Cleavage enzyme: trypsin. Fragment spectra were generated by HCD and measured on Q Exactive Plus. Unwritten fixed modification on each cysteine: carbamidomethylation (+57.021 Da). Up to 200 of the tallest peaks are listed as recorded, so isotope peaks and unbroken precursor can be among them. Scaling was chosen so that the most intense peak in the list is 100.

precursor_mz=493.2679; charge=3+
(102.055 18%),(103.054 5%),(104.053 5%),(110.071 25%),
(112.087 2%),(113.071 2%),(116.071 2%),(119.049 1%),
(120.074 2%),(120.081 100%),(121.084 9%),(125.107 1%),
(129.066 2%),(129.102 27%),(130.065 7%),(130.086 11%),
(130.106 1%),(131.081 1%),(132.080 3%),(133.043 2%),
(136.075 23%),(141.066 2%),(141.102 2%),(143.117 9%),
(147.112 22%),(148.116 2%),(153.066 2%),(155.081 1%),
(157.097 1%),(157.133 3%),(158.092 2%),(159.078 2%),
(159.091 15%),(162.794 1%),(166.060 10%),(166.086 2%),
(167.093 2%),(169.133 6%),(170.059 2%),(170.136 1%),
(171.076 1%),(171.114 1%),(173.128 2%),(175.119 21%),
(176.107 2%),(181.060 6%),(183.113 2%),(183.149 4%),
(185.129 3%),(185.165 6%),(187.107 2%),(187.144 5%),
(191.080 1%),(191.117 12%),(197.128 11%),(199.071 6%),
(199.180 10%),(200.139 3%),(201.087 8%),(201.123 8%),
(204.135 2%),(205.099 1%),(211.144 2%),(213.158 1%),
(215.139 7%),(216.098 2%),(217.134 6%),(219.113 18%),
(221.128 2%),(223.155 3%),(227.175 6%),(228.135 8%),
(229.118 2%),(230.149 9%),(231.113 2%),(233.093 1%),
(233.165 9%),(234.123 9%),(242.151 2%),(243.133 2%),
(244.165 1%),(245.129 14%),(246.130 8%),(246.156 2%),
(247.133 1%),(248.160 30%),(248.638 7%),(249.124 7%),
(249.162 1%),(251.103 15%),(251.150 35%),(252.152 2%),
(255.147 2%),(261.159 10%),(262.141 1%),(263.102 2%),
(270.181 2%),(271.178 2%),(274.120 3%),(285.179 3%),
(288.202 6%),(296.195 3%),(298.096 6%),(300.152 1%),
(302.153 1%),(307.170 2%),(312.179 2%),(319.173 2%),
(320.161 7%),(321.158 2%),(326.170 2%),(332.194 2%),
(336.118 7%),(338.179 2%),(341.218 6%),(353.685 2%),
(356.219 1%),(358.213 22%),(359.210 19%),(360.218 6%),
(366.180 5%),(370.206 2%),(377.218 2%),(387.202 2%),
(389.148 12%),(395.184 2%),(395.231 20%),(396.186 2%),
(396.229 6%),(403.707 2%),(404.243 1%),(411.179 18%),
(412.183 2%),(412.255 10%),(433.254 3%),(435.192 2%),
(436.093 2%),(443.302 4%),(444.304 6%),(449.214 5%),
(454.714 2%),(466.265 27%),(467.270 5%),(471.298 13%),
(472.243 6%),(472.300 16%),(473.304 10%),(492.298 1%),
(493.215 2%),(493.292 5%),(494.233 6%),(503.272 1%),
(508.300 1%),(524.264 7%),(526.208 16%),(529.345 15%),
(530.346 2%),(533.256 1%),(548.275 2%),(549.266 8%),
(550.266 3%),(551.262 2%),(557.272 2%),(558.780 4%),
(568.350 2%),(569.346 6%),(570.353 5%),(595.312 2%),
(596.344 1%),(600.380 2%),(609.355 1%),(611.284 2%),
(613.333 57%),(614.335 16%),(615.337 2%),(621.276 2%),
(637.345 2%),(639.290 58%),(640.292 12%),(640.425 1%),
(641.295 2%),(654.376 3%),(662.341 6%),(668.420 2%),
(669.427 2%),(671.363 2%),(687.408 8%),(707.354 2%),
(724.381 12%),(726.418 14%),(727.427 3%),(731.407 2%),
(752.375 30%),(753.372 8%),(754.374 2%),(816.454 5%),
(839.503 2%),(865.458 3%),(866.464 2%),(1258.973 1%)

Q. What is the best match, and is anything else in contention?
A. IHCLDILFAFTK - high, 99%

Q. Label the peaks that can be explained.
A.
147.11 y1
248.16 y2
395.23 y3
466.27 y4
613.33 y5
307.17 y5²⁺
726.42 y6
839.50 y7
251.15 b2
411.18 b3
524.26 b4
639.29 b5
752.38 b6
865.46 b7
129.10 y1-H2O
130.09 y1-NH3
230.15 y2-H2O
116.07 y2-NH3²⁺
377.22 y3-H2O
621.28 b5-H2O
223.16 a2
724.38 a6
191.12 int. FA-CO
199.18 int. IL-CO
201.12 int. LD-CO
219.11 int. FA
221.13 int. FT-CO
227.18 int. IL
229.12 int. LD
231.11 int. FT-H2O
233.17 int. LF-CO
249.12 int. FT
261.16 int. LF
274.12 int. CL
298.10 int. HC
320.16 int. AFT
332.19 int. LFA
366.18 int. FAF
389.15 int. CLD
526.21 int. HCLD
110.07 imm H
120.08 imm F
133.04 imm C(cam)
121.08 imm F+i
130.11 y1-H2O+i
148.12 y1+i
249.16 y2+i
252.15 b2+i
412.18 b3+i
467.27 y4+i
614.34 y5+i
615.34 y5+2i
640.29 b5+i
641.30 b5+2i
727.43 y6+i
753.37 b6+i
754.37 b6+2i
866.46 b7+i

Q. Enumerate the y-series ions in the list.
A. y1, y2, y3, y4, y5, y6 and y7.

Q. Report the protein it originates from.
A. Sodium channel protein type 10 subunit alpha (Scn10a, Q6QIY3), residues 1799 to 1810 (not unique: other genes encoding it, 5).